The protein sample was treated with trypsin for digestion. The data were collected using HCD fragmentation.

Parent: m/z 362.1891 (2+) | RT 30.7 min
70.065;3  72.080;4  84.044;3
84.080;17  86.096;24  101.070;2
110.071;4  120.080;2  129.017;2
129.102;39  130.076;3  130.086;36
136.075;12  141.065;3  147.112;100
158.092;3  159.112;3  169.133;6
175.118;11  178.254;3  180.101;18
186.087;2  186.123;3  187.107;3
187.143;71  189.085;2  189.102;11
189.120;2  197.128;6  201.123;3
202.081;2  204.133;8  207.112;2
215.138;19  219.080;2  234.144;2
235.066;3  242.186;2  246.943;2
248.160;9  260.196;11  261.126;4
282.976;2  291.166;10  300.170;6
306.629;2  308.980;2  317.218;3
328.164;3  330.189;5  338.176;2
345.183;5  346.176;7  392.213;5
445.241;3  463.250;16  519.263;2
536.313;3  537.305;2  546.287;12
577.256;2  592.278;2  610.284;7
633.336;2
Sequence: LM(ox)ATSGK [99%]
Molecular formula: C29H54N8O11S | Precursor mass error: +0.5 ppm | Matched intensity: 53% | Order taken from the database: none
Ion assignments: 84.08 [K-NH3 immonium], 86.10 [L/I immonium], 129.10 [y1-H2O], 130.09 [y1-NH3], 147.11 [y1], 186.12 [y2-H2O], 187.11 [y2-NH3], 197.13 [b2-CH4SO], 204.13 [y2], 261.13 [b2], 291.17 [y3], 330.19 [prec-CH4SO++], 392.21 [y4], 445.24 [y5-H2O], 463.25 [y5], 546.29 [y6-CH4SO], 577.26 [b6], 592.28 [y6-H2O], 610.28 [y6]